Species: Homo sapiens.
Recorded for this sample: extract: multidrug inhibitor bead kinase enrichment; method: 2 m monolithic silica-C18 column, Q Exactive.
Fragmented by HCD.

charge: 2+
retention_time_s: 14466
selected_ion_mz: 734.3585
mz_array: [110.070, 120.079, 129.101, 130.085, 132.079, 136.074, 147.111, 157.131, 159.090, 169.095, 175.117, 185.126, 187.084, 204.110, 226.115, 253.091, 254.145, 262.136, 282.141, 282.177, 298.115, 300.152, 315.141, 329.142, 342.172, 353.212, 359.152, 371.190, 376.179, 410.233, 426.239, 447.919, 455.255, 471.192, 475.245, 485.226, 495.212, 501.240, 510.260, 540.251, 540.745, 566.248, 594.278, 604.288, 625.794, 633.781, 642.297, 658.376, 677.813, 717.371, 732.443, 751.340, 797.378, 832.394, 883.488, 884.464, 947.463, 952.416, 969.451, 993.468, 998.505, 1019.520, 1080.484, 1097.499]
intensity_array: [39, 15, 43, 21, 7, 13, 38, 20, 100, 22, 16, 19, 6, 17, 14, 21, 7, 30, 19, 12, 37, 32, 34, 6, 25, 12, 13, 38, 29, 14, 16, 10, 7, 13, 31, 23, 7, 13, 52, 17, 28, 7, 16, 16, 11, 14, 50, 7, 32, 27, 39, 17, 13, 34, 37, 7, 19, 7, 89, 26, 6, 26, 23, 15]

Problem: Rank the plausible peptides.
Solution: LAWQHDLEVNDK
Confidence: near certain

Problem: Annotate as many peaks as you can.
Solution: imm H at 110.070, y1-18 at 129.101, y1-17 at 130.085, y1 at 147.111, a2 at 157.131, imm W at 159.090, b2 at 185.126, internal HD at 253.091, y2 at 262.136, internal WQ at 315.141, internal VND at 329.142, y3-17 at 359.152, y3 at 376.179, y4 at 475.245, y8^2+ at 485.226, internal HDLE at 495.212, y9-18^2+ at 540.251, y9-17^2+ at 540.745, y5 at 604.288, y10-17^2+ at 633.781, y10^2+ at 642.297, y11^2+ at 677.813, y6 at 717.371, b6 at 751.340, y7 at 832.394, y8 at 969.451, b8 at 993.468, y9-17 at 1080.484, y9 at 1097.499

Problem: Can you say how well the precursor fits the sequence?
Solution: Since the calculated m/z is 734.3650, the error works out to -8.8 ppm.

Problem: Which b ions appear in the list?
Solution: b2, b6 and b8.